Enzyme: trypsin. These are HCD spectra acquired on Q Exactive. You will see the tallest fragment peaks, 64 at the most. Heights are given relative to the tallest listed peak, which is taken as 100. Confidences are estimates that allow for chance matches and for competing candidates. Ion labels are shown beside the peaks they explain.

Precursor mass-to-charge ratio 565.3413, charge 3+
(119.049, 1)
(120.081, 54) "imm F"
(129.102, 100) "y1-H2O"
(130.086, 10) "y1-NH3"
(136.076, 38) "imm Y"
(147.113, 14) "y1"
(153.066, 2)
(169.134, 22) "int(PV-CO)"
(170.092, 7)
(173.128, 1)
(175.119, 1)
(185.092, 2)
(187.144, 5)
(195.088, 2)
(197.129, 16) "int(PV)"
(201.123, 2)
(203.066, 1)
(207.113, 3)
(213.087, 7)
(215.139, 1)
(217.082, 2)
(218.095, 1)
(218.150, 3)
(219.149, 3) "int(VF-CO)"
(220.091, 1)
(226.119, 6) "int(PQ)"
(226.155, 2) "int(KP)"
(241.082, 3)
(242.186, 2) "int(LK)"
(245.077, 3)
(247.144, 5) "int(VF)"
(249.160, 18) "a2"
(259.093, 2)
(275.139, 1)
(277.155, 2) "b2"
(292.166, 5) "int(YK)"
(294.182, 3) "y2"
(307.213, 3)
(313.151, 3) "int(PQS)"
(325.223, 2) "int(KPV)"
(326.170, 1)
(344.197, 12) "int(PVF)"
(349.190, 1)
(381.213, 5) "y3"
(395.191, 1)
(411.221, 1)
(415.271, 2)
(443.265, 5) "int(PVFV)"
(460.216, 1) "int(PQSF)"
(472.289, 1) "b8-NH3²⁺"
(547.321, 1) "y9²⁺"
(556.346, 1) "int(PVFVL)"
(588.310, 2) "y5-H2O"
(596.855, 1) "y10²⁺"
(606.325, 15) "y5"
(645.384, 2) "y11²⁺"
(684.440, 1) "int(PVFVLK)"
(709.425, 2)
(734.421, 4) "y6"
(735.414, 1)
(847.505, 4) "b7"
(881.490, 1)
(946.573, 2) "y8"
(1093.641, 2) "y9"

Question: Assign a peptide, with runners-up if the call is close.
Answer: LYKPVFVLKPQSFK (prob. 99%)

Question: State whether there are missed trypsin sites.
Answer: None.

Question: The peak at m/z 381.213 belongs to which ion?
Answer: m/z 381.213 represents y3, namely the last 3 residues (SFK), charge 1+.

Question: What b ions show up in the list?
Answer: b2 and b7.